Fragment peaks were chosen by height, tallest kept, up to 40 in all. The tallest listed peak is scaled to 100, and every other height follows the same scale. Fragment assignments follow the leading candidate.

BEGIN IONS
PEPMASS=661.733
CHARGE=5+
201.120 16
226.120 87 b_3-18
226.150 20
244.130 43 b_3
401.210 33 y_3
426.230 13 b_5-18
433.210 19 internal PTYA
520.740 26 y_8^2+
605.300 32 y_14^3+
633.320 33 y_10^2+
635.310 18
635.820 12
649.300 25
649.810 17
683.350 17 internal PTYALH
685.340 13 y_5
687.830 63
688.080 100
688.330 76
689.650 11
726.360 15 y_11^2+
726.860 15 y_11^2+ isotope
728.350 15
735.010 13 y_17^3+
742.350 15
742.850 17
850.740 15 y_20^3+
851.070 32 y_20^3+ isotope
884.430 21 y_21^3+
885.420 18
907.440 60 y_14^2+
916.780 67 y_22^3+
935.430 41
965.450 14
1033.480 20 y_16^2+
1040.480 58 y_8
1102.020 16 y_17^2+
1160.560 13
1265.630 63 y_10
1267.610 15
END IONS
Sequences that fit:
1. GSVVTIPTYALHHDPQHWPKPEEFHPER: 0.90
Calculated monoisotopic mass: 3303.6214 Da; Bond coverage: 12 of 27; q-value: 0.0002; Organism: Rattus norvegicus; Order not fixed by the main ion series: G1-V3, V4-I6, Y9-L11, H13-D14, P15-H17, P19-K20, P21-E23, F24-H25, P26-R28

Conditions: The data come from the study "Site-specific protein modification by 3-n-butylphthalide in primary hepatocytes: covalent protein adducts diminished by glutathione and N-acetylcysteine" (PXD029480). Origin (species): Rattus norvegicus. Protease for the digest: trypsin. Recorded on Q Exactive HF-X.